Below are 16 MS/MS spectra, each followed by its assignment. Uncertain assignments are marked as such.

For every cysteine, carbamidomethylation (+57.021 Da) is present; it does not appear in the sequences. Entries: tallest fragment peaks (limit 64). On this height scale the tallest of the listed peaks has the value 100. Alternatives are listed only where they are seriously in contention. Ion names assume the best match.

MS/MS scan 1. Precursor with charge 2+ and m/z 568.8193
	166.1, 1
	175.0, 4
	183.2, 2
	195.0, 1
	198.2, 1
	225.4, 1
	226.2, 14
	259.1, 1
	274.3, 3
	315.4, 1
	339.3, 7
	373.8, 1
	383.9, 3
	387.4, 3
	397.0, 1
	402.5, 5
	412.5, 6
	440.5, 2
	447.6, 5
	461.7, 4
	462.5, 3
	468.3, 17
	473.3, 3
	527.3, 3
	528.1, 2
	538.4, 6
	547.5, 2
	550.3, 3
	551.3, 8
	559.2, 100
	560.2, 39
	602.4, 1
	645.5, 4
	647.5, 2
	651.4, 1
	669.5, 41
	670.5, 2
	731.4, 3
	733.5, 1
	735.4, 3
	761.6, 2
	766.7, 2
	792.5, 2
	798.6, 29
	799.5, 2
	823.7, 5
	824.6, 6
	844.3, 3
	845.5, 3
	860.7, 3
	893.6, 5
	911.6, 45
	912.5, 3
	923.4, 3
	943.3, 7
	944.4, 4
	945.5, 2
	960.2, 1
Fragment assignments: y5 at 473.3, y7 at 669.5, y8 at 798.6, y9 at 911.6, b2 at 226.2, b3 at 339.3, b4 at 468.3, b7 at 735.4, y9-H2O at 893.6, b5-H2O at 547.5, b6-NH3 at 647.5, a2 at 198.2, y7 isotope at 670.5, y8 isotope at 799.5, y9 isotope at 912.5
Leading candidate: (+26)-AQLEPVASPAK, 0.75; or anything else, 0.25

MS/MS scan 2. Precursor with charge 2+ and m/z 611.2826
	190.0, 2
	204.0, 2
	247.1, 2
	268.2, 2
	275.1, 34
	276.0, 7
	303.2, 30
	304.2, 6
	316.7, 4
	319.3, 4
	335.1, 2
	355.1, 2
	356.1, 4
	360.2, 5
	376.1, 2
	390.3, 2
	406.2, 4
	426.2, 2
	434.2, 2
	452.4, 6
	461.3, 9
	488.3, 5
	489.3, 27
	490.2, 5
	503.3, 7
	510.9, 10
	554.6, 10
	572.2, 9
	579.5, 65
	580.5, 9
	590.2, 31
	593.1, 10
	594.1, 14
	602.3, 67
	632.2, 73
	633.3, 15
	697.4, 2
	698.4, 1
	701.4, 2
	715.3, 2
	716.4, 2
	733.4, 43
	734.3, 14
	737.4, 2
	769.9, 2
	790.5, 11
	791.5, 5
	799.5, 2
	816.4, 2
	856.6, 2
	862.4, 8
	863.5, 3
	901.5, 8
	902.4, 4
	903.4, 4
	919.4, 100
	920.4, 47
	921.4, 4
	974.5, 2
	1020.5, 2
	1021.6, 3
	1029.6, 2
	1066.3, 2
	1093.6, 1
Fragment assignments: y2 at 335.1, y3 at 406.2, y5 at 632.2, y5 2+ at 316.7, y6 at 733.4, y7 at 862.4, y8 at 919.4, b2 at 303.2, b3 at 360.2, b4 at 489.3, b5 at 590.2, b7 at 816.4, y6-H2O at 715.3, y8-H2O at 901.5, b5-H2O at 572.2, a2 at 275.1, a4 at 461.3, parent-H2O 2+ at 602.3, b4 isotope at 490.2, y5 isotope at 633.3, y6 isotope at 734.3, y7 isotope at 863.5, y8 isotope at 920.4
Leading candidate: (+26)-IYGETPEACR, 0.70; or anything else, 0.30

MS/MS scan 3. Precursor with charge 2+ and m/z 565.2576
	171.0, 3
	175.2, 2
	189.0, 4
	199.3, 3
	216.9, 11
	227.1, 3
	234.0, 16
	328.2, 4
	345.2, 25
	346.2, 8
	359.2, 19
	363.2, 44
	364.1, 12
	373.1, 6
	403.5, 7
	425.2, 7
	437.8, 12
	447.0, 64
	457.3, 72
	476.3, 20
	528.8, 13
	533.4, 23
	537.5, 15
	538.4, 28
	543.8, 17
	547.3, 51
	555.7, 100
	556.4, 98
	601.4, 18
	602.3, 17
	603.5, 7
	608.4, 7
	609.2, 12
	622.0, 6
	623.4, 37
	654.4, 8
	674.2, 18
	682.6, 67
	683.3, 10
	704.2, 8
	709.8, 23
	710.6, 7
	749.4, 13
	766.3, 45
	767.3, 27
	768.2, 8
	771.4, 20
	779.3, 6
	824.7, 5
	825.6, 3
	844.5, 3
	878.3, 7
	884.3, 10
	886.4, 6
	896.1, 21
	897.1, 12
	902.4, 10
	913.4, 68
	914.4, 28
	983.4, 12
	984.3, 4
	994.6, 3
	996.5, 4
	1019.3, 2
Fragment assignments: y2 at 234.0, y3 at 363.2, y4 at 476.3, y5 at 623.4, y6 at 766.3, y7 at 913.4, y7 2+ at 457.3, b2 at 216.9, b3 at 364.1, b5 at 654.4, b6 at 767.3, b8 at 983.4, y3-H2O at 345.2, b7-H2O at 878.3, a2 at 189.0, y6-NH3 or b6-H2O at 749.4, parent-H2O 2+ at 556.4, b6 isotope at 768.2, y7 isotope at 914.4, b8 isotope at 984.3
Leading candidate: SEM(ox)E(me)FIESK, 0.90
Molecular formula: C48H76N10O19S
Share of listed intensity explained: 45%
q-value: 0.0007

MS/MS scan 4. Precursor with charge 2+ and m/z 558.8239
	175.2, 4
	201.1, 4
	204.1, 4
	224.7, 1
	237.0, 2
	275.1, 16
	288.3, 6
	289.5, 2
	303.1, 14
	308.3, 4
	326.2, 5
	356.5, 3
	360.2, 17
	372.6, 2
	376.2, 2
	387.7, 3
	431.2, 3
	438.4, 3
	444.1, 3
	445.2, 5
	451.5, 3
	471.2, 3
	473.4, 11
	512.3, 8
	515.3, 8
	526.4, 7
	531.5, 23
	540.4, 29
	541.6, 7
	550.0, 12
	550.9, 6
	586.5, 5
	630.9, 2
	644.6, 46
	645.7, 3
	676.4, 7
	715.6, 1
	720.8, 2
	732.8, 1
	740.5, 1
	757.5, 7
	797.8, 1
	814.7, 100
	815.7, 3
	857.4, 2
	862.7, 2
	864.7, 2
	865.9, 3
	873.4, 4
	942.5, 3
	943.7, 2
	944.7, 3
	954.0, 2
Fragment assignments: y1 at 175.2, y2 at 288.3, y4 at 531.5, y5 at 644.6, y6 at 757.5, y7 at 814.7, b2 at 303.1, b3 at 360.2, b4 at 473.4, b5 at 586.5, b8 at 942.5, a2 at 275.1, parent-H2O 2+ at 550.0, y5 isotope at 645.7, y7 isotope at 815.7, b8 isotope at 943.7
Leading candidate: (+26)-YLGLLENLR, 0.85; or anything else, 0.15
Share of listed intensity explained: 64%
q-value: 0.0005

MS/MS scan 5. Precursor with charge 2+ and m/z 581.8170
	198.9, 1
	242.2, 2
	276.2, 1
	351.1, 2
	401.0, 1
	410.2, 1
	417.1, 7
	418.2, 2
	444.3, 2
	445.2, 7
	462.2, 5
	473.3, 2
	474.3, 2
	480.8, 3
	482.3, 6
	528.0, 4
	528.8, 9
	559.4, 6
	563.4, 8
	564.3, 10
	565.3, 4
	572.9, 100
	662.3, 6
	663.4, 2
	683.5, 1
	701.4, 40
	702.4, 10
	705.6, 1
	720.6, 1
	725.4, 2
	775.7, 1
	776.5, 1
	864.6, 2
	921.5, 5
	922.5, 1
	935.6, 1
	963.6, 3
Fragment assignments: y6 at 701.4, y8 at 921.5, b4 at 462.2, b5 at 559.4, b4-H2O at 444.3, b4-NH3 at 445.2, parent-H2O 2+ at 572.9, y6 isotope at 702.4, y8 isotope at 922.5
Leading candidate: QLGYPPGW(kyn)LK, 0.35; or anything else, 0.65

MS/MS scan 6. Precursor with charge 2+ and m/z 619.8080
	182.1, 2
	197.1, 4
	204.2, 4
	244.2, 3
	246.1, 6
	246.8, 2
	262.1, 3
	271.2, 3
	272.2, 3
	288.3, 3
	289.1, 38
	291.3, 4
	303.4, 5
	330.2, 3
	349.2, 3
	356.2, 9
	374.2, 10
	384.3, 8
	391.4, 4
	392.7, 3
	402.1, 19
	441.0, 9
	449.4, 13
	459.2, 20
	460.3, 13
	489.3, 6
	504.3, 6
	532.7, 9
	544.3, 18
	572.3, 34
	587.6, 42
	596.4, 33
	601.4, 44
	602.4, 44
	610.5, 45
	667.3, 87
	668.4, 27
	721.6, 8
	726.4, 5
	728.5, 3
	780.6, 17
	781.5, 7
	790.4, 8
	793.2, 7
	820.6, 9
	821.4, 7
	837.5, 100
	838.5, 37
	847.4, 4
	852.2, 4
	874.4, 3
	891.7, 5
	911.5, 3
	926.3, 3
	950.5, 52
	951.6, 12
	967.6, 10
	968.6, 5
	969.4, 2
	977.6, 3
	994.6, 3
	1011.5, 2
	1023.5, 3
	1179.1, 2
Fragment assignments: y2 at 204.2, y3 at 291.3, y5 at 449.4, y6 at 596.4, y7 at 667.3, y8 at 780.6, y9 at 837.5, y10 at 950.5, b2 at 289.1, b3 at 402.1, b4 at 459.2, b5 at 572.3, b7 at 790.4, y4-H2O at 330.2, b2-H2O at 271.2, b3-H2O at 384.3, a3 at 374.2, a5 at 544.3, parent-H2O 2+ at 610.5, y7 isotope at 668.4, y8 isotope at 781.5, y9 isotope at 838.5, y10 isotope at 951.6
Leading candidate: (ac)-DMIGIAFTGSGK, 0.45; or anything else, 0.55

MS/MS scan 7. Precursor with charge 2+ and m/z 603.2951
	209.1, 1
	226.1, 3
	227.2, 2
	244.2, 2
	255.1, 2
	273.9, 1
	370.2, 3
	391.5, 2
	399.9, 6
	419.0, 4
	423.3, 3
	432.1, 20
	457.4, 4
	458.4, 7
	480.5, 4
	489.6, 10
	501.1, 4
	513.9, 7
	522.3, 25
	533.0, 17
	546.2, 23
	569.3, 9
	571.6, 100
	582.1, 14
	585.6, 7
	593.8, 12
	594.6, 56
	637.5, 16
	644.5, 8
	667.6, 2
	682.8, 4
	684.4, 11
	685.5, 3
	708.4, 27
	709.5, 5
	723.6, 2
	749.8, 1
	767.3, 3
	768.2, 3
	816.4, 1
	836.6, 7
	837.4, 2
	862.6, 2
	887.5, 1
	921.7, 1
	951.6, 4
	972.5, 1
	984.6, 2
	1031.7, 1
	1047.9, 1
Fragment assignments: y4 at 522.3, y5 at 637.5, y6 at 708.4, y7 at 836.6, y7 2+ at 419.0, y8 at 951.6, y9 2+ at 533.0, b2 at 255.1, b3 at 370.2, b5 at 569.3, b6 at 684.4, b4-H2O at 480.5, b6-NH3 at 667.6, parent-H2O 2+ at 594.6, b6 isotope at 685.5, y6 isotope at 709.5, y7 isotope at 837.4
Leading candidate: (+26)-DLDKADSM(ox)IR, 0.85; or anything else, 0.15
Share of listed intensity explained: 43%
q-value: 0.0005

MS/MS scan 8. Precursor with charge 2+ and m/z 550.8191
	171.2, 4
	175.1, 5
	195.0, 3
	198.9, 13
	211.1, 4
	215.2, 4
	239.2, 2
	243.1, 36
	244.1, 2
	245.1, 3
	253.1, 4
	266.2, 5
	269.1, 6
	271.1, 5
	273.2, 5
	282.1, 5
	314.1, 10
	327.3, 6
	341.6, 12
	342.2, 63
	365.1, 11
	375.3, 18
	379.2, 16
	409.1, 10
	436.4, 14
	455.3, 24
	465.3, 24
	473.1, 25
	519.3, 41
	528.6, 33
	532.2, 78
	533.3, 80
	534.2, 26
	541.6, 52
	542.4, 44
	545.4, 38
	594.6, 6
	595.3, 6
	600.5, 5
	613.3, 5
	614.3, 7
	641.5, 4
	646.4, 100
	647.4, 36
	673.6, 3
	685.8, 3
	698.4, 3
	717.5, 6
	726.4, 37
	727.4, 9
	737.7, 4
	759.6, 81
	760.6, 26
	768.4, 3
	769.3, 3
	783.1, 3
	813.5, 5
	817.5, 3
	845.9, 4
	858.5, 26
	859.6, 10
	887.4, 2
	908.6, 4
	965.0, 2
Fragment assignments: y1 at 175.1, y3 at 375.3, y5 at 545.4, y5 2+ at 273.2, y6 at 646.4, y7 at 759.6, y8 at 858.5, b2 at 243.1, b3 at 342.2, b4 at 455.3, b6 at 613.3, b7 at 726.4, b8 at 813.5, b6-H2O at 595.3, b9-H2O at 908.6, a2 at 215.2, a3 at 314.1, a7 at 698.4, parent-H2O 2+ at 541.6, y6 isotope at 647.4, b7 isotope at 727.4, y7 isotope at 760.6, y8 isotope at 859.6
Leading candidate: (+26)-TDVLTGLSIR, 0.85; or anything else, 0.15
Share of listed intensity explained: 53%
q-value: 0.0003

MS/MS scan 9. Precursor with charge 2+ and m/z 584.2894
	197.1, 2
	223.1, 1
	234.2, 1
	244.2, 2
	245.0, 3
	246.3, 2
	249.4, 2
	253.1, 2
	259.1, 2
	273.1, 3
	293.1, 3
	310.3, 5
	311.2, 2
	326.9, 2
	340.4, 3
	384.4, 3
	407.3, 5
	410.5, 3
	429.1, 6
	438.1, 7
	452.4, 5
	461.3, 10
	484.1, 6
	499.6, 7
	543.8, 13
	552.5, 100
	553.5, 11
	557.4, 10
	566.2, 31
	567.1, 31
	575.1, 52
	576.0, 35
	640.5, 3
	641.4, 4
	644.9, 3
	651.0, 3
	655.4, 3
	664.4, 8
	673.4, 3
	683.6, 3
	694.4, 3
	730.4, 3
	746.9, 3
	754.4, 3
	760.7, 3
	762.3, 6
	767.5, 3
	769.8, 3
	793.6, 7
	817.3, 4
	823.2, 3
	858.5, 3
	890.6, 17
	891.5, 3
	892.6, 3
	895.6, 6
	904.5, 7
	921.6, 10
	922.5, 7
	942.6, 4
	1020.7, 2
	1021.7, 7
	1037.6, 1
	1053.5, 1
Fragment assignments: y2 at 310.3, y4 at 567.1, y6 at 767.5, y7 at 895.6, b2 at 273.1, b6 at 730.4, b7 at 858.5, b8 at 1021.7, parent-H2O 2+ at 575.1
Leading candidate: (ac)-MVQEAEKYK, 0.75; or anything else, 0.25

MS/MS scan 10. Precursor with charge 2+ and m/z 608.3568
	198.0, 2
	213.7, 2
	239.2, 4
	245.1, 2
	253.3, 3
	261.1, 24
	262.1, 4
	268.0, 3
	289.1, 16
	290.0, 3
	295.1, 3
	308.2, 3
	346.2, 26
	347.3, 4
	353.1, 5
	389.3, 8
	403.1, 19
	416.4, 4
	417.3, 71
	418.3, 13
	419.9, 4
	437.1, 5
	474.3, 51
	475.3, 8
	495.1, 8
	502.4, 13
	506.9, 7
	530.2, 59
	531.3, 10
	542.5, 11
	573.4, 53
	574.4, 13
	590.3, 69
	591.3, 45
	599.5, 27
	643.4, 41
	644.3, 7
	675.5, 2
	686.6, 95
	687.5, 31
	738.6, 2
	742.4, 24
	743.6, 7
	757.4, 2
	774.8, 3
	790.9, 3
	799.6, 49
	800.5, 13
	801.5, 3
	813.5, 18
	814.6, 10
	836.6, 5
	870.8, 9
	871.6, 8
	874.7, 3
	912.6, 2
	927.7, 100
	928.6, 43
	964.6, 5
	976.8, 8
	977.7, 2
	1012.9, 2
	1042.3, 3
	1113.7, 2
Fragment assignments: y3 at 403.1, y4 at 474.3, y5 at 573.4, y6 at 686.6, y7 at 799.6, y9 at 927.7, b2 at 289.1, b3 at 346.2, b4 at 417.3, b5 at 530.2, b6 at 643.4, b7 at 742.4, b8 at 813.5, b9 at 912.6, a2 at 261.1, a4 at 389.3, a5 at 502.4, parent-H2O 2+ at 599.5, b4 isotope at 418.3, y4 isotope at 475.3, b5 isotope at 531.3, y5 isotope at 574.4, b6 isotope at 644.3, y6 isotope at 687.5, b7 isotope at 743.6, y7 isotope at 800.5, b8 isotope at 814.6, y9 isotope at 928.6
Leading candidate: (+26)-VYGAILVAVER, 0.90
Share of listed intensity explained: 77%
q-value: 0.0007

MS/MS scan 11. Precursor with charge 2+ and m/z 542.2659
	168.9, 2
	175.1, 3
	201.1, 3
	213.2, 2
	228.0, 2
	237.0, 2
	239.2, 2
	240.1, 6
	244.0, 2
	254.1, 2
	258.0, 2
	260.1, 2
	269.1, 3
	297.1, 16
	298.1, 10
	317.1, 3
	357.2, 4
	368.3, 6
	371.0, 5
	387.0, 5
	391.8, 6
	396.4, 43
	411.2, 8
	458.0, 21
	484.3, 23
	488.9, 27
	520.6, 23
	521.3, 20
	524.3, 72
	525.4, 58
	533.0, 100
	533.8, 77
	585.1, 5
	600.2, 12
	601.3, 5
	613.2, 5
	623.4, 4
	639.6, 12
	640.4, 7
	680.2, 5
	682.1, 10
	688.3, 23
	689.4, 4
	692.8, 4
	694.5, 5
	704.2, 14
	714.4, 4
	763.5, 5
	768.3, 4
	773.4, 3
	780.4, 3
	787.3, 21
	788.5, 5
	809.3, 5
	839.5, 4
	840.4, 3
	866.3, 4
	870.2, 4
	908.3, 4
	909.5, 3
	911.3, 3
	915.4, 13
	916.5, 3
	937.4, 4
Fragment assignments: y1 at 175.1, y4 at 484.3, y6 at 688.3, y7 at 787.3, y8 at 915.4, b3 at 297.1, b4 at 396.4, b6 at 600.2, y5-NH3 at 524.3, b7-NH3 at 680.2, a3 at 269.1, a4 at 368.3, parent-H2O 2+ at 533.0, b6 isotope at 601.3, y6 isotope at 689.4, y7 isotope at 788.5, y8 isotope at 916.5
Leading candidate: (+26)-AAQVM(ox)GPPDR, 0.90
Share of listed intensity explained: 47%
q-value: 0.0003

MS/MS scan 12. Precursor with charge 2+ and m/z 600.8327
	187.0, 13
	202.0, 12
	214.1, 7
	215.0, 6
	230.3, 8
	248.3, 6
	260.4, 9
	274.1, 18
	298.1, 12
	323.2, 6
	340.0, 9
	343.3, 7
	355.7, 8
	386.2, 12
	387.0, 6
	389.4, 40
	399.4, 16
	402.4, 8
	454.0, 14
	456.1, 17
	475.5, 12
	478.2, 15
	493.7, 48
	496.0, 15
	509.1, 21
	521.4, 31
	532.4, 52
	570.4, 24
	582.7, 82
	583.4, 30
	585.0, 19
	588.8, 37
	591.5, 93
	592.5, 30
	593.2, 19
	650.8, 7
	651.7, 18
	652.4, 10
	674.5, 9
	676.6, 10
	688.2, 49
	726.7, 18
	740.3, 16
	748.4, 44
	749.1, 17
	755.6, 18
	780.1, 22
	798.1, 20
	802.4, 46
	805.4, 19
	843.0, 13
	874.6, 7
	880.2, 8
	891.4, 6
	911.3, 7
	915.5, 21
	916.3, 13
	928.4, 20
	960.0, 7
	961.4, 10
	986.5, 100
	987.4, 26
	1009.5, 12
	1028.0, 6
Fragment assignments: y2 at 274.1, y3 at 389.4, y4 at 532.4, y6 at 688.2, y7 at 802.4, y8 at 915.5, y9 at 986.5, y9 2+ at 493.7, b4 at 399.4, b6 at 570.4, b7-NH3 at 652.4, b10-NH3 at 1009.5, parent-H2O 2+ at 591.5, y9 isotope at 987.4
Leading candidate: TIALNGVE(me)DVR, 0.80; or TIALNGVED(me)VR, 0.10

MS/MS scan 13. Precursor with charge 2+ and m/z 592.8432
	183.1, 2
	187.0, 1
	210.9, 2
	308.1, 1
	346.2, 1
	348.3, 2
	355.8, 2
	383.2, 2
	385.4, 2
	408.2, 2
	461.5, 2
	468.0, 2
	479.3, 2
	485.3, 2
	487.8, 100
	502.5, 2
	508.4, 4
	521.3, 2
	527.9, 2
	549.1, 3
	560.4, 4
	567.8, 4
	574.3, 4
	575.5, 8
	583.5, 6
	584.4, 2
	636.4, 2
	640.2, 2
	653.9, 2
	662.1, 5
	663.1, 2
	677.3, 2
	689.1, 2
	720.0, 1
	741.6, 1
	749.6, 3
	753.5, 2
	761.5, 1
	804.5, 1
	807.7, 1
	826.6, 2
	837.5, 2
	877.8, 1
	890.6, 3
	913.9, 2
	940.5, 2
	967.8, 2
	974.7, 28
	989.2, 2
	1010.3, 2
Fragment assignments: y4 at 508.4, y5 at 636.4, y6 at 749.6, y8 at 974.7, y8 2+ at 487.8, a2 at 183.1
Leading candidate: (+26)-AIPQLQGYLR, 0.85; or anything else, 0.15
Share of listed intensity explained: 59%
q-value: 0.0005

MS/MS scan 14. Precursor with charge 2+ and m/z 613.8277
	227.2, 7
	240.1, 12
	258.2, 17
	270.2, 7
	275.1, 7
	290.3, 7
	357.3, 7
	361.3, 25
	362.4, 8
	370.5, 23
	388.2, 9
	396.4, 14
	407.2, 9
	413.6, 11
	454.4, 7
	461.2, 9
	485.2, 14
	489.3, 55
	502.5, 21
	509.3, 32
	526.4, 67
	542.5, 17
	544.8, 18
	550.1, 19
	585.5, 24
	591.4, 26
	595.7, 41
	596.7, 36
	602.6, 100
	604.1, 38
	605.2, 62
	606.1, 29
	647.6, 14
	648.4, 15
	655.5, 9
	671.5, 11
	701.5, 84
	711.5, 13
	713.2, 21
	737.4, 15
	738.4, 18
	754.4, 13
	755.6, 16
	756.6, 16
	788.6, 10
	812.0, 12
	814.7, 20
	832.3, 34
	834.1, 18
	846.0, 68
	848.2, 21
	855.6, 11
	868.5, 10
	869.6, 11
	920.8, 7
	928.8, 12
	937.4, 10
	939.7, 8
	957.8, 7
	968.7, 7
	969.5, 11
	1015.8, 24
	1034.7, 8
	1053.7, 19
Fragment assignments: y2 at 290.3, y3 at 361.3, y4 at 489.3, y5 at 602.6, y6 at 701.5, y7 at 814.7, y8 at 928.8, y9 at 1015.8, b5 at 526.4, y5-NH3 at 585.5, b4-NH3 at 396.4, b9-NH3 at 920.8, b10-H2O at 1034.7, parent-H2O 2+ at 605.2, y3 isotope at 362.4
Leading candidate: (+26)-ANSNLVLQADR, 0.80; or anything else, 0.20

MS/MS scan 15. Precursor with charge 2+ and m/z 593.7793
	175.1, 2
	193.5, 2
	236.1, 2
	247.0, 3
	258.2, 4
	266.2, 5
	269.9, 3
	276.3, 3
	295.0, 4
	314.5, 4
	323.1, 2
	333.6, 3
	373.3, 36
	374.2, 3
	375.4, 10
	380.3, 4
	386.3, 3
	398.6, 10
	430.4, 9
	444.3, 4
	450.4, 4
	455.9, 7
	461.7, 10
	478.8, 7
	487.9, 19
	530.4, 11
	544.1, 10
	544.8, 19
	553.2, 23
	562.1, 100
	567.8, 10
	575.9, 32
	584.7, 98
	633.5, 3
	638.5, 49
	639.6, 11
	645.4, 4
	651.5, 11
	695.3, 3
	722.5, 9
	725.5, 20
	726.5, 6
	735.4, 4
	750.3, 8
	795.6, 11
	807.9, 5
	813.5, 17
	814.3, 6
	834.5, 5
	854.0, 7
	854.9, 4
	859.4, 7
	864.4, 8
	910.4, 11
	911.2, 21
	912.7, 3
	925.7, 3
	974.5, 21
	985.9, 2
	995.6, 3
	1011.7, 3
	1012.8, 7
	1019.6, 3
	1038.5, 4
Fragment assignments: y2 at 276.3, y3 at 373.3, y4 at 444.3, y6 at 638.5, y7 at 725.5, b10-NH3 at 995.6, parent-H2O 2+ at 584.7, y3 isotope at 374.2, y6 isotope at 639.6
Leading candidate: M(ox)QGQ(deam)SPPAPTR, 0.65; or M(ox)Q(deam)GQSPPAPTR, 0.20; or M(ox)QGQSPPAPTR as its M+1 isotope, 0.10

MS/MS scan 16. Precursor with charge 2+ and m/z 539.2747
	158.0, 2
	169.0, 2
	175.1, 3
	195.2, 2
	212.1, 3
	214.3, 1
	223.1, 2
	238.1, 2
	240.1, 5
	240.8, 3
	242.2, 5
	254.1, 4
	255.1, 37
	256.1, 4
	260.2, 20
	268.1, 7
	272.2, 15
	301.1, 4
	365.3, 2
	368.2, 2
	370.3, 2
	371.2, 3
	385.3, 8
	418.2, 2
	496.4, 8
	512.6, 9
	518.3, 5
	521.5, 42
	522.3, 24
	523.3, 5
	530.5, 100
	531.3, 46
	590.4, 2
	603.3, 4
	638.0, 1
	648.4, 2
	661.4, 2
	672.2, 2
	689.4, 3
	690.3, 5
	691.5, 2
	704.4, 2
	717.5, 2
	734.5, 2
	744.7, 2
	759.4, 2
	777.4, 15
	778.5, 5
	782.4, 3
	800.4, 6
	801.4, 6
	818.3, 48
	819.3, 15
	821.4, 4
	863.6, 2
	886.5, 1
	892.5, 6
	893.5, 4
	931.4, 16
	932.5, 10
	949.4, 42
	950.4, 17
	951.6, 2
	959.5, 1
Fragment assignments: y2 at 260.2, y5 at 603.3, y6 at 690.3, y7 at 777.4, y8 at 892.5, y9 at 949.4, b3 at 301.1, b7 at 689.4, b8 at 818.3, b9 at 931.4, y2-H2O at 242.2, y7-H2O at 759.4, b2-NH3 at 169.0, b8-H2O at 800.4, a6 at 518.3, parent-H2O 2+ at 530.5, y6 isotope at 691.5, y7 isotope at 778.5, b8 isotope at 819.3, y8 isotope at 893.5, b9 isotope at 932.5, y9 isotope at 950.4
Leading candidate: KGDSSAE(me)ELK, 0.55; or KGDSSAEE(me)LK, 0.15; or anything else, 0.30

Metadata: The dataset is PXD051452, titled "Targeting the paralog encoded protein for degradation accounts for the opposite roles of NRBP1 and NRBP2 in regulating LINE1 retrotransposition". The sample material stems from Homo sapiens. The study asks how the paralogous pseudokinases NRBP1 and NRBP2 regulate LINE1 retrotransposition. Endogenous NRBP1/2 was immunoprecipitated from MCF-7 cells with an antibody recognising both proteins and compared with a normal rabbit IgG control, in three replicates, to define the interactome. enzyme=trypsin. Fragment m/z values are accurate only to about 0.5.